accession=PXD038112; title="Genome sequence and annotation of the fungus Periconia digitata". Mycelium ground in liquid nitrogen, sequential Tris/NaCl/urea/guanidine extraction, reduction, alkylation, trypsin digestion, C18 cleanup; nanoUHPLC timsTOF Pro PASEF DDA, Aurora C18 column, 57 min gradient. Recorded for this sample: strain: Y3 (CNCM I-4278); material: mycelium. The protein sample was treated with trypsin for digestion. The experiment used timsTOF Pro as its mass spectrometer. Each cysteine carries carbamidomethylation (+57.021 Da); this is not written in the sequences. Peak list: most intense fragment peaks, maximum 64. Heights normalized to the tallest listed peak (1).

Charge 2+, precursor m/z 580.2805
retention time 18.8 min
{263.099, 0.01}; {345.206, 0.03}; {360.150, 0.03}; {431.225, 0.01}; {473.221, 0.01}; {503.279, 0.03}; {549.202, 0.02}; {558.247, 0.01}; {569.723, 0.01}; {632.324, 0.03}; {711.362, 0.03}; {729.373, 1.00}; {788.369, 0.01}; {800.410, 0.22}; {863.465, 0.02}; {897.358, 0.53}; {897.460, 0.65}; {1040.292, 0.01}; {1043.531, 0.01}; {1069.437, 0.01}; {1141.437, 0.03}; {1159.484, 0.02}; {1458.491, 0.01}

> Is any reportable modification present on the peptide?
No, none to report.

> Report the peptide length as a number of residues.
11 amino acid residues.

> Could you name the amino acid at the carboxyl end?
Lysine, K.

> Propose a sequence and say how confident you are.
{"DFPAPEASPTK": "near certain"}

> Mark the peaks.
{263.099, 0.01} [b2]; {345.206, 0.03} [y3]; {360.150, 0.03} [b3]; {431.225, 0.01} [?]; {473.221, 0.01} [?]; {503.279, 0.03} [y5]; {549.202, 0.02} [?]; {558.247, 0.01} [?]; {569.723, 0.01} [?]; {632.324, 0.03} [y6]; {711.362, 0.03} [y7-H2O]; {729.373, 1.00} [y7]; {788.369, 0.01} [?]; {800.410, 0.22} [y8]; {863.465, 0.02} [?]; {897.358, 0.53} [?]; {897.460, 0.65} [y9]; {1040.292, 0.01} [?]; {1043.531, 0.01} [?]; {1069.437, 0.01} [?]; {1141.437, 0.03} [?]; {1159.484, 0.02} [?]; {1458.491, 0.01} [?]